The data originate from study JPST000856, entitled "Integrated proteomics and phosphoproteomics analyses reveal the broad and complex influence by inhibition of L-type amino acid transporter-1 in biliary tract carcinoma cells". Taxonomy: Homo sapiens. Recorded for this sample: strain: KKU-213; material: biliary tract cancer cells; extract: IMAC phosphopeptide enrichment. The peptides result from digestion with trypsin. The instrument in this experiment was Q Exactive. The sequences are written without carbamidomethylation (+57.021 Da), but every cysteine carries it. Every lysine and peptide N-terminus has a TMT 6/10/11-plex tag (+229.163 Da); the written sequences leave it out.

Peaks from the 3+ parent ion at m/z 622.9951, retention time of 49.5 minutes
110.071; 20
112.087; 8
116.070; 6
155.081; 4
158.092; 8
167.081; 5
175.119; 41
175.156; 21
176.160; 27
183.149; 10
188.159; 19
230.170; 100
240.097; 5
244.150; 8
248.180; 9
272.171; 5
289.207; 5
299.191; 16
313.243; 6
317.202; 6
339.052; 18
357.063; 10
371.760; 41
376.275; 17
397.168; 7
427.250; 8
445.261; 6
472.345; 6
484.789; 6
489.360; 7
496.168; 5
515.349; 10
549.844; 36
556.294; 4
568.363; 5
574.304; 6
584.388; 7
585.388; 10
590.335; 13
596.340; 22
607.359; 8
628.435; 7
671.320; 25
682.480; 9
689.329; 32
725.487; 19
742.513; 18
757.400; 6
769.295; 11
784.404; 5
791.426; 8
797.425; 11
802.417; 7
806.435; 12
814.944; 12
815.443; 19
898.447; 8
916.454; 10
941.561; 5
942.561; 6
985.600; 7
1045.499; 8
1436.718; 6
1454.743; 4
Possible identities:
1. S(ph)QEDLNEPIKR (confidence 99%)
Mods: phosphorylation on S1; Precursor mass error: -1.0 ppm; Source protein: CLIP-associating protein 1 (CLASP1, Q7Z460); Residues: 1196-1206; Species: Homo sapiens
Matched peaks:
* 112.09 = imm R-NH3
* 158.09 = y1-NH3
* 175.12 = y1
* 230.17 = cleaved tag
* 371.76 = y4++
* 397.17 = b1
* 427.25 = b2-H3PO4
* 484.79 = y6-NH3++
* 515.35 = y2-NH3
* 549.84 = y7++
* 556.29 = b3-H3PO4
* 590.34 = p-H3PO4+++
* 607.36 = y8++
* 628.44 = y3-NH3
* 671.32 = b4-H3PO4
* 725.49 = y4-NH3
* 742.51 = y4
* 769.30 = b4
* 784.40 = b5-H3PO4
* 898.45 = b6-H3PO4
* 985.60 = y6